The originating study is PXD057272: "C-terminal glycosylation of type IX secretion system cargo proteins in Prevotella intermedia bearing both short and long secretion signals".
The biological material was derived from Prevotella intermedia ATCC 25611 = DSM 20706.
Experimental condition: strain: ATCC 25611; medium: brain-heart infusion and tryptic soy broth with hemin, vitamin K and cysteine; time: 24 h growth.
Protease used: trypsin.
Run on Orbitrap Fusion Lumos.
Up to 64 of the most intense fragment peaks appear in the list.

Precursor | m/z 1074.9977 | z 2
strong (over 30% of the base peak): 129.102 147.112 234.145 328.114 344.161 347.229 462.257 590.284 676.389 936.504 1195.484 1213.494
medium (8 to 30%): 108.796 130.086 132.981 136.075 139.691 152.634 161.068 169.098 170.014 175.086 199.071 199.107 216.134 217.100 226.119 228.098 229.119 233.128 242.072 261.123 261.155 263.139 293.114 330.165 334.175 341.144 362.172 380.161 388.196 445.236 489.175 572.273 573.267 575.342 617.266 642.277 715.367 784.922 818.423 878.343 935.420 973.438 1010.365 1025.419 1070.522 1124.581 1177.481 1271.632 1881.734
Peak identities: 147.112 is y1; 234.145 is y2; 347.229 is y3; 462.257 is y4; 575.342 is y5; 676.389 is y6; 936.504 is y8; 1124.581 is y10; 388.196 is b3; 617.266 is b5; 878.343 is b7; 1025.419 is b8; 1213.494 is b10; 129.102 is y1-H2O; 130.086 is y1-NH3; 216.134 is y2-H2O; 445.236 is y4-NH3; 973.438 is y16-H2O²⁺; 169.098 is b2-NH3; 1195.484 is b10-H2O; 199.107 is int(TP); 229.119 is int(LD); 233.128 is int(PY-CO); 261.123 is int(PY); 330.165 is int(TLD); 344.161 is int(TPY-H2O); 362.172 is int(TPY); 489.175 is int(GW(ox)ND); 590.284 is int(PYTLD); 136.075 is Imm-Y
Putative IDs:
  KGW(ox)NDC(cam)TFSTPYTLDLSK, 75%